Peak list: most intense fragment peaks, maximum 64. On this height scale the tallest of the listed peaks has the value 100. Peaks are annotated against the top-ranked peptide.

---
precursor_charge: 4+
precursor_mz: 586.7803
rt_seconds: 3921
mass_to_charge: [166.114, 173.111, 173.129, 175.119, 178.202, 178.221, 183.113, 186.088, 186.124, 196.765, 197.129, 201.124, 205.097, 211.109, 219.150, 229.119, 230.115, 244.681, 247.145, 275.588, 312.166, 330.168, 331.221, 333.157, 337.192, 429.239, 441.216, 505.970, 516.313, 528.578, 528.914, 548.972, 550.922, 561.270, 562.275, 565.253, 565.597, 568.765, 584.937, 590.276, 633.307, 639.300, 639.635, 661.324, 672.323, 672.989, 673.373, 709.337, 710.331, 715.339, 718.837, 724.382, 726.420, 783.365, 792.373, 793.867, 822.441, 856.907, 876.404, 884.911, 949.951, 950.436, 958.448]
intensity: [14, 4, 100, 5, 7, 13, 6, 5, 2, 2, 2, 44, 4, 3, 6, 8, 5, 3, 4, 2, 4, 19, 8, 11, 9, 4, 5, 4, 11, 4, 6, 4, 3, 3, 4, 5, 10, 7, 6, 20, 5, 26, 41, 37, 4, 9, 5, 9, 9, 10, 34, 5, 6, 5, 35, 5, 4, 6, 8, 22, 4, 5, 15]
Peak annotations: 175.119: y1, 331.221: y2, 166.114: y2^2+, 673.373: y6, 337.192: y6^2+, 568.765: y10^2+, 661.324: y12^2+, 441.216: y12^3+, 718.837: y13^2+, 792.373: y14^2+, 528.578: y14^3+, 884.911: y16^2+, 590.276: y16^3+, 958.448: y17^2+, 639.300: y17^3+, 672.323: y18^3+, 715.339: y19^3+, 201.124: b2, 330.168: b3, 429.239: b4, 949.951: b18^2+, 710.331: y13-NH3^2+, 783.365: y14-H2O^2+, 876.404: y16-NH3^2+, 183.113: b2-H2O, 173.129: a2, 186.088: int(GQ), 186.124: int(GK), 205.097: int(FG), 211.109: int(EV-H2O), 219.150: int(VF-CO), 229.119: int(EV), 247.145: int(VF), 333.157: int(FGQ), 528.914: y14^3+ M+1, 639.635: y17^3+ M+1
Matches:
* SIEVFGQFN[Deamidated]GKSC[Carbamidomethyl]TDAVGDRR - almost certain
PTMs: deamidation on N9 and carbamidomethylation on C13
Theoretical neutral mass: 2343.0914 Da
Share of listed intensity explained: 79%
Cleavages seen: 12 of 20
Protein match: Complement component C9 (C9, F7GRY2)
Position in protein: 66-86
Taxon: Macaca mulatta
Precursor neutral mass: 2343.092 Da

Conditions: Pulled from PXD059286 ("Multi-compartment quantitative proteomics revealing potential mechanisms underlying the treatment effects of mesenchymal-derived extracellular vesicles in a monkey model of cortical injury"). Biological source: Macaca mulatta. The sample: material: depleted plasma; health: cortical injury of primary motor cortex; time: 14 days after injury (before second infusion). Digestion: trypsin. The measurements used Orbitrap Fusion Lumos as the mass spectrometer and HCD for fragmentation.